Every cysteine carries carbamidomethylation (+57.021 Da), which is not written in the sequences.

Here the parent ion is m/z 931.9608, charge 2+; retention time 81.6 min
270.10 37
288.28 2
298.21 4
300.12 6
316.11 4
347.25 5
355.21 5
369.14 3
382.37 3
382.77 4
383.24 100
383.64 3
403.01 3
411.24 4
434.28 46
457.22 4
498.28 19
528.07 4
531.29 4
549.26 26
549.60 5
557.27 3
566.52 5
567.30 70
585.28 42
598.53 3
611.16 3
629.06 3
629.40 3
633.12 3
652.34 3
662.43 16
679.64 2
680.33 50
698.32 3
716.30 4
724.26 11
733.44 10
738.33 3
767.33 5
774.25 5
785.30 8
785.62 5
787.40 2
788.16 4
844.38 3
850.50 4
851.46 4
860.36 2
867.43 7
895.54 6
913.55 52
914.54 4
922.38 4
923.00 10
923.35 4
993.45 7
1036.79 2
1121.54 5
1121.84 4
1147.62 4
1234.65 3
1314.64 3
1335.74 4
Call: (ac)-TQQGATLQNYNNELVK (confidence 0.90)
Intensity explained: 29% | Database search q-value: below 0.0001 | Measured neutral mass: 1861.907 Da | Order taken from the database: T1-G4, N9-Y10, N11-K16
Interpreted peaks: y6 716.30, y8 993.45, y9 1121.54, y10 1234.65, y11 1335.74, b4 457.22, b6 629.40, b10 1147.62, y5-NH3 585.28, y6-H2O 698.32, b3-NH3 383.24, b6-H2O 611.16, b7-H2O 724.26, precursor-H2O²⁺ 923.00

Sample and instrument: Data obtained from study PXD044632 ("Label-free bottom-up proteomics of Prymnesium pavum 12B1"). In terms of species, the sample is from Prymnesium parvum. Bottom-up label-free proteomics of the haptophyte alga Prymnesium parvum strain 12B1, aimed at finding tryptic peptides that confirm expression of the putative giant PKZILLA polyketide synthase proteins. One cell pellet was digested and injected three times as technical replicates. Sample details: strain: 12B1; material: lyophilized cell pellet; extract: tryptic peptides (urea/SDS lysate). Digest: trypsin. The instrument in this experiment was Orbitrap Fusion; ions were fragmented by CID. Low-resolution MS/MS; allow 0.5 m/z on fragment masses.